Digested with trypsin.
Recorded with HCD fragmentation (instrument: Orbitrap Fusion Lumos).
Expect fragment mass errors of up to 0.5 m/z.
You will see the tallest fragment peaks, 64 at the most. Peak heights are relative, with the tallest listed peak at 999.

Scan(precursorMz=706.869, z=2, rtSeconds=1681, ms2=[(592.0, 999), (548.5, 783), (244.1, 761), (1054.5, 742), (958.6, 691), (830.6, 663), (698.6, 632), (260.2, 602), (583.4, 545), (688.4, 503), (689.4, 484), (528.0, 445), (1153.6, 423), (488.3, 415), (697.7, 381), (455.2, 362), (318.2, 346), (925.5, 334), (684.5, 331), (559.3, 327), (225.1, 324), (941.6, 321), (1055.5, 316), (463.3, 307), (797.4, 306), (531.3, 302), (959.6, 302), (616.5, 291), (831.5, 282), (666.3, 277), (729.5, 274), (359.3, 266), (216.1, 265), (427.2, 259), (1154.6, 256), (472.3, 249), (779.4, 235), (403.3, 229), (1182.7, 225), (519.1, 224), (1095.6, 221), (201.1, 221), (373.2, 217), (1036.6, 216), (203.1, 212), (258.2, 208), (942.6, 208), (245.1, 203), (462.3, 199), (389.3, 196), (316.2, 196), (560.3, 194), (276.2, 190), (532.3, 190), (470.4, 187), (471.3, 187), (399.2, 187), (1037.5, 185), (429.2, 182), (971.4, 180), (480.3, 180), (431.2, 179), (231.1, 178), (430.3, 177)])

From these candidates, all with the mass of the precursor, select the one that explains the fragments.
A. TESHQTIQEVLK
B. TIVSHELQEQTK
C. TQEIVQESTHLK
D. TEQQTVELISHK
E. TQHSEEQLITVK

Candidate A.

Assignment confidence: probable, 90%
Fragment assignments: 203.1 -> a_2 | 231.1 -> b_2 | 260.2 -> y_2 | 318.2 -> b_3 | 359.3 -> y_3 | 399.2 -> b_7++ | 427.2 -> a_4 | 455.2 -> b_4 | 463.3 -> b_8++ | 470.4 -> y_4-H2O | 471.3 -> y_4-NH3 | 488.3 -> y_4 | 528.0 -> b_9++ | 548.5 -> y_9++ | 583.4 -> b_5 | 592.0 -> y_10++ | 616.5 -> y_5 | 666.3 -> b_6-H2O | 684.5 -> b_6 | 697.7 -> precursor-H2O++ | 729.5 -> y_6 | 779.4 -> b_7-H2O | 797.4 -> b_7 | 830.6 -> y_7 | 831.5 -> y_7 isotope | 925.5 -> b_8 | 958.6 -> y_8 | 959.6 -> y_8 isotope | 1036.6 -> b_9-H2O | 1054.5 -> b_9 | 1055.5 -> b_9 isotope | 1095.6 -> y_9 | 1153.6 -> b_10 | 1154.6 -> b_10 isotope | 1182.7 -> y_10